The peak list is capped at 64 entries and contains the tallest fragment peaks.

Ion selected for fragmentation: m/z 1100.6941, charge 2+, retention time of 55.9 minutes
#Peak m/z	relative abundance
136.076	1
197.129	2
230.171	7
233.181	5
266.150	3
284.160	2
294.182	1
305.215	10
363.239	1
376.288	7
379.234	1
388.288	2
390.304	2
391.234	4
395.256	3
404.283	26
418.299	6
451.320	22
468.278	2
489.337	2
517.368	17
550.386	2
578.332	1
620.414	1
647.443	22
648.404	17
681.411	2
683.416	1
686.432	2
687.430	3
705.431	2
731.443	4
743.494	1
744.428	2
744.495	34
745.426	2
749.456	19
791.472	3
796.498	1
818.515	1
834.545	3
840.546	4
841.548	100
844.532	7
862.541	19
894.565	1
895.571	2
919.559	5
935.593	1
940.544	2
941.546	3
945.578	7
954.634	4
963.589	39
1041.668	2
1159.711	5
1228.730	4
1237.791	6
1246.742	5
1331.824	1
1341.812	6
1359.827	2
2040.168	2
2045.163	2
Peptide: [TMTpro]-VLMTLTPVSLPPPVK[TMTpro]
Confidence: strong
Chemical formula: C91[13C]14H180N18[15N]4O25S
Theoretical neutral mass: 2199.3562 Da
Mass error: +7.9 ppm
Share of listed intensity explained: 85%
Protein match: Glucocorticoid modulatory element-binding protein 2 (GMEB2, Q9UKD1)
Location: 343-357
Organism: Homo sapiens
Observed mass: 2199.374 Da
Peptide ends: one end was not made by the enzyme
Order not shown by the fragments: P7-V8
Identified fragments: internal PV = 197.129 | internal PVS-H2O = 266.150 | internal PVS = 284.160 | internal PPV = 294.182 | intact tag = 305.215 | a1 = 376.288 | internal PPPV = 391.234 | b1 = 404.283 | y1 = 451.320 | b2 = 517.368 | y2 = 550.386 | a3 = 620.414 | y3 = 647.443 | b3 = 648.404 | b4-H2O = 731.443 | y4 = 744.495 | b4 = 749.456 | a5 = 834.545 | y5 = 841.548 | b5-H2O = 844.532 | b5 = 862.541 | a6 = 935.593 | b6-H2O = 945.578 | y6 = 954.634 | b6 = 963.589 | y7 = 1041.668 | b8 = 1159.711 | b9-H2O = 1228.730 | y9 = 1237.791 | b9 = 1246.742 | a10 = 1331.824 | b10-H2O = 1341.812 | b10 = 1359.827

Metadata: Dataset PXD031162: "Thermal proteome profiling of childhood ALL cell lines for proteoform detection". Species sampled: Homo sapiens. Sample details: material: cells; health: childhood B cell precursor acute lymphoblastic leukemia; extract: soluble protein after heat treatment; fraction: 56. The digestion used trypsin. Mass spectrometer Q Exactive HF, fragmentation HCD.